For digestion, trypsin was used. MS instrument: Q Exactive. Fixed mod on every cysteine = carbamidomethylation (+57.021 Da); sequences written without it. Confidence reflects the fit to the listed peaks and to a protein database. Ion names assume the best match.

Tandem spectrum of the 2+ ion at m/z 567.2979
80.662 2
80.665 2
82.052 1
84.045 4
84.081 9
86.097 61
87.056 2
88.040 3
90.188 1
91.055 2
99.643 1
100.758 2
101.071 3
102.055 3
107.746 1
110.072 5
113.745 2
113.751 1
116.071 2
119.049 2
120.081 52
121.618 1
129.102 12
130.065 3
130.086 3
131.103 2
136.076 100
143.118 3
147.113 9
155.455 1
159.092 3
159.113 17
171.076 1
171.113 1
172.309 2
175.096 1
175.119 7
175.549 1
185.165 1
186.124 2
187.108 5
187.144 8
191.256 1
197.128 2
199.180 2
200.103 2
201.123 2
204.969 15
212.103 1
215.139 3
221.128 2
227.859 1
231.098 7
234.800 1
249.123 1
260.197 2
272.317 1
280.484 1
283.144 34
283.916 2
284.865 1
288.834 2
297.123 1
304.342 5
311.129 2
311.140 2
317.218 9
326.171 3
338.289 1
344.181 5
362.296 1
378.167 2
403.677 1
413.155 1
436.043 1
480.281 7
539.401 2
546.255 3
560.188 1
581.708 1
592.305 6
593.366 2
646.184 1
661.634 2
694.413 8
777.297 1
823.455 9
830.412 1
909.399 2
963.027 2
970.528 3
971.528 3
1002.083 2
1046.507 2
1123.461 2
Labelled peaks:
84.045  imm E-H2O
84.081  imm K-NH3
86.097  imm L/I
102.055  imm E
120.081  imm F
129.102  y1-H2O
130.086  y1-NH3
136.076  imm Y
143.118  GL-CO internal
147.113  y1
171.113  GL internal
187.144  TL-CO internal
197.128  TL-H2O internal
215.139  TL internal
231.098  ET internal
260.197  y2
283.144  a2
311.140  b2
317.218  y3
326.171  ETL-H2O internal
344.181  ETL internal
378.167  FET internal
480.281  y4
593.366  y5
694.413  y6
823.455  y7
970.528  y8
971.528  y8 M+1
Best candidate: YFETLYGLK - 0.99
Formula: C56H80N10O15
Monoisotopic mass: 1132.5805 Da
Precursor mass error: +0.7 ppm
Matched intensity: 70%
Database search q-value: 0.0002
Measured neutral mass: 1132.581 Da
Residues whose order the peaks leave open: none